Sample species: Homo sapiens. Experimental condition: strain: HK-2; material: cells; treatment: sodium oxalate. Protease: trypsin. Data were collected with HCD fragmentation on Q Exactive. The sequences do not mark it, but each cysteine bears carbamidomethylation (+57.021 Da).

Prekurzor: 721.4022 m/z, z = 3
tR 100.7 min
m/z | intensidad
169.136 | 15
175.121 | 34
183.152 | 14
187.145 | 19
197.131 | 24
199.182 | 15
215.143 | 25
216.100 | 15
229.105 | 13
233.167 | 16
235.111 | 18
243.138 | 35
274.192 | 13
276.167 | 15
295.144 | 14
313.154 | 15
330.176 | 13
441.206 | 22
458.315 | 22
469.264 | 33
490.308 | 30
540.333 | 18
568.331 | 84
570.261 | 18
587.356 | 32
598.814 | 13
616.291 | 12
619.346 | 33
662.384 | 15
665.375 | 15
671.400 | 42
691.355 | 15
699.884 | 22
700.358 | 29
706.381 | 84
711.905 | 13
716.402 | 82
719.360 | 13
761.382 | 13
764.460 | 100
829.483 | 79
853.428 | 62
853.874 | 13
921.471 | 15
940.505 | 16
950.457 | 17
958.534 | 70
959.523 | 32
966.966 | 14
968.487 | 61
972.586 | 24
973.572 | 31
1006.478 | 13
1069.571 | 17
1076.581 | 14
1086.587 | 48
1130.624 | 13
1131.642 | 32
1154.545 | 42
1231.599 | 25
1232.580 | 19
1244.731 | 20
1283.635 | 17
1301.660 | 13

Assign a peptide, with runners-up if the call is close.
FIAHVPVPSQQEIEEALVR, 99%

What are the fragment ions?
- y(1), 175.121
- y(2), 274.192
- y(4), 458.315
- y(5), 587.356
- y(6), 716.402
- y(7), 829.483
- y(8), 958.534
- y(9), 1086.587
- y(11), 1301.660
- y(12)^2, 699.884
- b(4), 469.264
- b(5), 568.331
- b(6), 665.375
- b(7), 764.460
- b(10), 1076.581
- y(8)-H2O, 940.505
- y(9)-NH3, 1069.571
- y(10)-H2O^2, 598.814
- y(12)-NH3^2, 691.355
- a(2), 233.167
- a(5), 540.333
- int(VP-CO), 169.136
- int(VP), 197.131
- int(EI-CO), 215.143
- int(SQ), 216.100
- int(EI), 243.138
- int(PSQ-H2O), 295.144
- int(PSQ), 313.154
- int(PSQQE), 570.261

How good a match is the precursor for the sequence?
The theoretical value, m/z 721.3917, yields a relative error of +14.6 ppm.

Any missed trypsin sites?
Missed cleavages: none.